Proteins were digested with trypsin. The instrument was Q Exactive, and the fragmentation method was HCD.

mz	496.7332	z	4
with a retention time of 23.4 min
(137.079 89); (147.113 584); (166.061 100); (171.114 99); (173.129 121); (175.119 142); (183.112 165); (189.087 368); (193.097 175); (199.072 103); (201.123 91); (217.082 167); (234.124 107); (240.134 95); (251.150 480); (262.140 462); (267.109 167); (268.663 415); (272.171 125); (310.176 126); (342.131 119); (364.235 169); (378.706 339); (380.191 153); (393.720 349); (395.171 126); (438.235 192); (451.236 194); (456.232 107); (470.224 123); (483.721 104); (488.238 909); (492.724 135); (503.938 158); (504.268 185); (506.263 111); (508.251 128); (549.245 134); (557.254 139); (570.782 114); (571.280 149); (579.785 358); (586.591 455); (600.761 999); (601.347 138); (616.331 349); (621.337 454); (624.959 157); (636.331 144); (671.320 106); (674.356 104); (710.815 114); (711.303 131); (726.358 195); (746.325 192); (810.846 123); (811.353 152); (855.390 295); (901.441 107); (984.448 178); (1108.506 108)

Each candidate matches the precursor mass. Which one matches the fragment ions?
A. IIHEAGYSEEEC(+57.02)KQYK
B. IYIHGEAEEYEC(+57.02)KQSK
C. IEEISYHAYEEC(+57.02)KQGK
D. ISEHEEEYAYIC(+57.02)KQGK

(A)
b and y ions with a match: 15 for A, 2 for B, 1 for C and 2 for D.

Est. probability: 0.99
Ions assigned: 147.113 (y1), 310.176 (y2), 364.235 (b3), 380.191 (int. IHE), 438.235 (y3), 483.721 (y7-H2O²⁺), 492.724 (y7²⁺), 557.254 (y8²⁺), 586.591 (y14³⁺), 600.761 (y9²⁺), 621.337 (b6), 710.815 (y11²⁺), 726.358 (y5), 746.325 (y12²⁺), 810.846 (y13²⁺), 811.353 (y13²⁺ M+1), 855.390 (y6), 984.448 (y7)